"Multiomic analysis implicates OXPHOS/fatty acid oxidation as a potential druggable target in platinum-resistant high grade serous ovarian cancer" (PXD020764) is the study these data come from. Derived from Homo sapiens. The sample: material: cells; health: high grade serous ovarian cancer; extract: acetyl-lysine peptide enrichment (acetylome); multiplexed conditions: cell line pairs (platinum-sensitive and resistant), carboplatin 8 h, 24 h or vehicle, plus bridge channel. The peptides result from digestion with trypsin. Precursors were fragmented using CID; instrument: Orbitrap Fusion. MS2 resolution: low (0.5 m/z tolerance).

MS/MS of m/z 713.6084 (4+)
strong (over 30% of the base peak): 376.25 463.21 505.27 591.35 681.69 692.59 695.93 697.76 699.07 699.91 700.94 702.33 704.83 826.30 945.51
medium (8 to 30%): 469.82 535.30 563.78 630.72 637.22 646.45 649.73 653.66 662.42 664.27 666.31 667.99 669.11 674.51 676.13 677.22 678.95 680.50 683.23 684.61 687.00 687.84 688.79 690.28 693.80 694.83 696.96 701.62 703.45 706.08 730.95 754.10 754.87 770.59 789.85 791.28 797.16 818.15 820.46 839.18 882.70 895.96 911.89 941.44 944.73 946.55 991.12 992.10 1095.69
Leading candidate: [TMT6plex]-HQGVMVGMGQK[Acetyl]DSYVGDEAQSK[TMT6plex] 0.99
Mods: a TMT 6/10/11-plex tag on the N-terminus, acetylation on K11 and a TMT 6/10/11-plex tag on K22
Chemical formula: C115[13C]8H197N31[15N]2O40S2
Calculated monoisotopic mass: 2850.4046 Da
Intensity explained: 20%
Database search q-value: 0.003
Precursor neutral mass: 2850.404 Da
Residues whose order the peaks leave open: H1-G9, Q10-D12, S13-D17
Assigned peaks: 376.25 y1, 463.21 y2, 535.30 b3-NH3 or b8²⁺, 563.78 b9²⁺, 591.35 y3, 662.42 y4, 770.59 b12²⁺, 791.28 y5, 826.30 b21³⁺, 1095.69 b18²⁺